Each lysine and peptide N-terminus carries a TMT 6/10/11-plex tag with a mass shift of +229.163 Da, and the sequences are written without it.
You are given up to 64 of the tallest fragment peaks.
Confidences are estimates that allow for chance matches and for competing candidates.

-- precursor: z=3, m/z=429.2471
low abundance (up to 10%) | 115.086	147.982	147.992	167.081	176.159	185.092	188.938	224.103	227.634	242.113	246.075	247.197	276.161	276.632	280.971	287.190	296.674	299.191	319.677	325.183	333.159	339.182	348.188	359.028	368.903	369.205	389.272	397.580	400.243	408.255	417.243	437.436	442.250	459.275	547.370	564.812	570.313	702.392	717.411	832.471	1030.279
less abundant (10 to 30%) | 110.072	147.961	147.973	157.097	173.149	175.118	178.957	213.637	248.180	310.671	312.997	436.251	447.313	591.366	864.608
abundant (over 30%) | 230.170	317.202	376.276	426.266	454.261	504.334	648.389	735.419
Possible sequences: {"SHPSGSGAK": "99%"}
Modified residues: only the fixed ones
Chemical formula: C49[13C]8H94N14[15N]2O17
Calculated monoisotopic mass: 1284.7192 Da
Share of listed intensity explained: 68%
Bonds covered: 8 of 8
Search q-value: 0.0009
Source protein: Shootin-1 (SHTN1, A0A8C0TV22)
Location: 381-389
Protein's organism: Canis lupus
Order not fixed by the main ion series: none
Ion assignments: 110.072 [imm H]; 157.097 [internal PS-CO]; 167.081 [internal PS-H2O]; 185.092 [internal PS]; 224.103 [internal PSG-H2O]; 227.634 [b2 2+]; 230.170 [cleaved tag]; 242.113 [internal PSG]; 276.161 [b3 2+]; 310.671 [b4-H2O 2+]; 317.202 [b1]; 319.677 [b4 2+]; 339.182 [b5-H2O 2+]; 348.188 [b5 2+]; 376.276 [y1]; 426.266 [a2]; 436.251 [b2-H2O]; 447.313 [y2]; 454.261 [b2]; 504.334 [y3]; 591.366 [y4]; 648.389 [y5]; 717.411 [y6-H2O]; 735.419 [y6]; 832.471 [y7]

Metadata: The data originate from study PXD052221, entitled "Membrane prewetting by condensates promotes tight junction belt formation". Species sampled: Canis lupus familiaris. Sample conditions: strain: MDCK-II. Protease: trypsin. Mass spectrometer used: Orbitrap Fusion Lumos.